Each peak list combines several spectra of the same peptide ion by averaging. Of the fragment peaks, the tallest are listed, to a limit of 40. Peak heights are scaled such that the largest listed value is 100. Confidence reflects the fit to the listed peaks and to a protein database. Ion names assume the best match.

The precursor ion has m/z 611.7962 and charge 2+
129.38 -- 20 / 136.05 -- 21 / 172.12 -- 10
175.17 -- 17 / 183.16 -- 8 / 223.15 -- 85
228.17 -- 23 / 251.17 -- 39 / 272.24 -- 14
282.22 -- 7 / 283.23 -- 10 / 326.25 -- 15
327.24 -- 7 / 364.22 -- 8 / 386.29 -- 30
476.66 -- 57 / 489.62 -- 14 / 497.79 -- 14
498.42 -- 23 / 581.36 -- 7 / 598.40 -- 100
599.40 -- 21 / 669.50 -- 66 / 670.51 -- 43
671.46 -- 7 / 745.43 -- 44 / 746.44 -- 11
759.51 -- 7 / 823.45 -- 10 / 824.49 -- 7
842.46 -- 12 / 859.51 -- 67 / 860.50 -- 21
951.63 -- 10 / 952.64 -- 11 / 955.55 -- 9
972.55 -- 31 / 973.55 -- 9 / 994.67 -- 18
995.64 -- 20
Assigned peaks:
  175.17 y1 +R
  272.24 y2 +P
  386.29 y3 +N
  598.40 y5 +PD
  745.43 y6 +F
  859.51 y7 +N
  972.55 y8 +L
  251.17 b2 +SY
  364.22 b3 +L
  951.63 b8
  581.36 y5-NH3
  842.46 y7-NH3
  955.55 y8-NH3
  223.15 a2
  136.05 immonium Y
  599.40 y5 M+1
  746.44 y6 M+1
  860.50 y7 M+1
  973.55 y8 M+1
Candidate sequences:
#1 SYLNFPDNPR, 99%
Modified residues: none
Molecular formula: C55H79N15O17
Calculated monoisotopic mass: 1221.5778 Da
Intensity explained: 58%

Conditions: The sample material stems from Zea mays. The data were collected using HCD fragmentation. The fragment scans are low resolution (about ±0.5 m/z).